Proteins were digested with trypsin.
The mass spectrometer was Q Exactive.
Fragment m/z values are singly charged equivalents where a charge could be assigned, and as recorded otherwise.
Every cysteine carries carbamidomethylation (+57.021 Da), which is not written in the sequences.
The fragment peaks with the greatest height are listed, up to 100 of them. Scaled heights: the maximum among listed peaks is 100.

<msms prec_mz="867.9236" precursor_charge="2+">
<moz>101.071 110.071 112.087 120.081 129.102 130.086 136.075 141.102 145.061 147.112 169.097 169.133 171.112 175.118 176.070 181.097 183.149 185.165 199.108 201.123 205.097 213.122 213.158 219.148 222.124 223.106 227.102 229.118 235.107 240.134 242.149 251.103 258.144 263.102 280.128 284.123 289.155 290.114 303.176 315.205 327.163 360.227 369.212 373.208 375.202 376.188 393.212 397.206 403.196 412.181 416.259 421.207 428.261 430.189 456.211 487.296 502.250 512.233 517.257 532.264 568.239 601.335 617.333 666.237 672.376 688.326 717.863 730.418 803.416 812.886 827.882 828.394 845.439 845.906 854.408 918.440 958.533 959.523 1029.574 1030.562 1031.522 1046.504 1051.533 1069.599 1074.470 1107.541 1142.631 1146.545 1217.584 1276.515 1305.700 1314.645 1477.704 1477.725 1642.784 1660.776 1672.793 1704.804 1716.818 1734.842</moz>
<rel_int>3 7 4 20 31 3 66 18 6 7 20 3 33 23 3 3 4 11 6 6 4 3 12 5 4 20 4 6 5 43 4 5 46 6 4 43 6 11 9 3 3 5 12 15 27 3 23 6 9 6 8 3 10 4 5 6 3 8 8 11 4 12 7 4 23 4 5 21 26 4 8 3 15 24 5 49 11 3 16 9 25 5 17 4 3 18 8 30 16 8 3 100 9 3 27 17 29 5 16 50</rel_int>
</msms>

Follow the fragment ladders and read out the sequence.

Charge 2+ and m/z 867.9236 put the neutral mass of the precursor at 1733.833 Da.

y series, read from the C-terminus, beginning at water plus a proton (19.018):
y1 175.118: +156.100 = R
y2 303.176: +128.058 = Q
y3 416.259: +113.083 = L/I
y4 487.296: +71.037 = A
y5 601.335: +114.039 = N
y6 672.376: +71.041 = A
y7 803.416: +131.040 = M
y8 918.440: +115.024 = D
y9 1031.522: +113.082 = L/I
y10 1146.545: +115.023 = D
y11 1217.584: +71.039 = A
y12 1314.645: +97.061 = P
y13 1477.704: +163.059 = Y
How far from the last y ion to MH+? 257.14 = perhaps A + W, or E + K, or R + T (order unknown)

b series, read from the N-terminus, beginning at a proton (1.007):
b2 171.112: +170.105 = perhaps A + V, or G + L/I (order unknown)
b3 258.144: +87.032 = S
b4 421.207: +163.063 = Y

That gives (170.105 Da)SYPADLDMANALQR; these steps do not settle the rest. Any L could be I.

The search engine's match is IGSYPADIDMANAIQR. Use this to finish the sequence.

IG weighs 170.106, for the gap of 170.105.
Total: 1733.841 Da calculated, 1733.833 Da from the precursor.

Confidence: 99%
Peaks accounted for: {"Imm-Q": 101.07, "Imm-R-NH3": 112.09, "Imm-Y": 136.08, "b(2)+": 171.11, "y(1)+": 175.12, "b(3)-H2O+": 240.13, "b(3)+": 258.14, "int. PAD": 284.12, "y(2)+": 303.18, "a(4)+": 393.21, "int. PADI": 397.21, "b(4)-H2O+": 403.20, "y(3)+": 416.26, "b(4)+": 421.21, "y(4)+": 487.30, "int. PADID": 512.23, "y(5)+": 601.34, "y(6)+": 672.38, "y(7)+": 803.42, "y(8)+": 918.44, "y(9)+": 1031.52, "y(10)+": 1146.55, "y(11)+": 1217.58, "y(12)+": 1314.65, "y(13)+": 1477.70, "precursor+": 1734.84}